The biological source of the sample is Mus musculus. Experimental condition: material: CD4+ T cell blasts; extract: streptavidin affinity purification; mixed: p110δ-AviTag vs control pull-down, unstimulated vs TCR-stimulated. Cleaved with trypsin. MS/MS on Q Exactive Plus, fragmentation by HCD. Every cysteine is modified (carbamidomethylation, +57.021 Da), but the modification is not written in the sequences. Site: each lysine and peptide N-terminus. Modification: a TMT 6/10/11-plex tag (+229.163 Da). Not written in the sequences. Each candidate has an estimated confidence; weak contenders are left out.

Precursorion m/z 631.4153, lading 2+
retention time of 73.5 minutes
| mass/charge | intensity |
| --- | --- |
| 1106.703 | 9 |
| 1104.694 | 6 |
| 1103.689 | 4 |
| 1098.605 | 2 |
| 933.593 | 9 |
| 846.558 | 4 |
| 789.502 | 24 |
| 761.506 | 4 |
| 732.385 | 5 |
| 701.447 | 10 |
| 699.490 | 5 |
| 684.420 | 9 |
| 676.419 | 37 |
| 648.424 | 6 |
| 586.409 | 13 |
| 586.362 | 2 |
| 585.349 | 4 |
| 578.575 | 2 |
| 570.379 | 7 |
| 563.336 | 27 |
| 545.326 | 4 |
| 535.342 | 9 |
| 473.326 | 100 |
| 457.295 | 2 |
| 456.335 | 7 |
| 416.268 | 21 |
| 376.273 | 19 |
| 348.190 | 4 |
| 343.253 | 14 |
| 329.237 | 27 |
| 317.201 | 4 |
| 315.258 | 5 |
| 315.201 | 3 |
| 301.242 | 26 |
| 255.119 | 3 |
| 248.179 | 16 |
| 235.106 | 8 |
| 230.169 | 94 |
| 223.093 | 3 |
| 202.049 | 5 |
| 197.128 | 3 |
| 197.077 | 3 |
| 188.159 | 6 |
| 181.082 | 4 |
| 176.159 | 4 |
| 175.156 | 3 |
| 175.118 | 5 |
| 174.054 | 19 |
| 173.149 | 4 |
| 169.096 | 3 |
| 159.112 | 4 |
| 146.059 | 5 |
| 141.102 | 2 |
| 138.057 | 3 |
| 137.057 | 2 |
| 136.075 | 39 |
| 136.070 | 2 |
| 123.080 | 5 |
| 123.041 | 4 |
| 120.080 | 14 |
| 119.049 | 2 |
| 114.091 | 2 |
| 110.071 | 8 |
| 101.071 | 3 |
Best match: VSFLLPK 99%
Modified residues: only the fixed ones
Formula: C56[13C]8H106N10[15N]2O13
Calculated mass: 1260.8211 Da
Precursor mass error: -4.0 ppm
Matched intensity: 64%
Protein's organism: Mus musculus
Measured neutral mass: 1260.816 Da
Residues whose order the peaks leave open: none
Annotation:
- y2, 473.326
- tag ion, 230.169
- b4, 676.419
- b1, 329.237
- b3, 563.336
- a1, 301.242
- b5, 789.502
- b2, 416.268
- y1, 376.273
- Imm-F, 120.080
- y3, 586.409
- y6, 933.593
- a3, 535.342
- internal SF, 235.106
- a4, 648.424
- y4, 699.490
- a5, 761.506
- internal SFL, 348.190
- b3-H2O, 545.326
- y5, 846.558